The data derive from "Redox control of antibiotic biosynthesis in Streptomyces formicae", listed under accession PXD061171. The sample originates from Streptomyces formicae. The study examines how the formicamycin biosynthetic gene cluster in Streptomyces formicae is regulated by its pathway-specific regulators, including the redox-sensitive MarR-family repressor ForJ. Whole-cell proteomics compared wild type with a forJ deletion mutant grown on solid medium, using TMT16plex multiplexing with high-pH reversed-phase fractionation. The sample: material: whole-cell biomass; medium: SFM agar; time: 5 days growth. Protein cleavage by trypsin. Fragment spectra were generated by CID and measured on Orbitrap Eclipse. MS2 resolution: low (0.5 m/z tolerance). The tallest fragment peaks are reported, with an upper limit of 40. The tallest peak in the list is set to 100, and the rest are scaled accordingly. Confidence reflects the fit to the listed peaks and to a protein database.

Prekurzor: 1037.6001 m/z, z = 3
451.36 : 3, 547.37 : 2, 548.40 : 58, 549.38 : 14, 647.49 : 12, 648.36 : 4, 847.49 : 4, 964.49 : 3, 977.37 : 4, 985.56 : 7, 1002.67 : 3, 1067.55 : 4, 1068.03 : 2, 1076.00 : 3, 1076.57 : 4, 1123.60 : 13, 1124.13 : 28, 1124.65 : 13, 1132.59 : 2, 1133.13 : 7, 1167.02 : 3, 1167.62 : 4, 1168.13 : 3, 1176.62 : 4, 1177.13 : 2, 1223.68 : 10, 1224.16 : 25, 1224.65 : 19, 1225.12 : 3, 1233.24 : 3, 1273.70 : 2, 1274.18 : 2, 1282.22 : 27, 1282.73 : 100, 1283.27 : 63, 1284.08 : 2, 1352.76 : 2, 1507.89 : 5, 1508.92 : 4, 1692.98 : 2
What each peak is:
- y1 +K(+304.21), 451.36
- y2 +P, 548.40
- y3 +V, 647.49
- y5 +SL, 847.49
- b12, 1507.89
- b18^2+, 1076.57
- b19^2+ +L, 1132.59
- b22^2+ +SLV, 1282.22
- b21-18^2+, 1223.68
- b8 or b19-18^2+, 1123.60
- y2 13C, 549.38
- y3 13C, 648.36
- b12 13C, 1508.92
Best match: (+304.21)-YGILVGDTDLGVALETQTLSLVPK(+304.21)
Chance of being right: 0.90
Alternatives: -
Theoretical neutral mass: 3109.7772 Da; Explained intensity: 34%; From protein: Aminopeptidase N (KY5_1178, A0A291Q3X4); Observed mass: 3109.778 Da; Residues whose order the peaks leave open: Y1-V12, A13-T18, S20-L21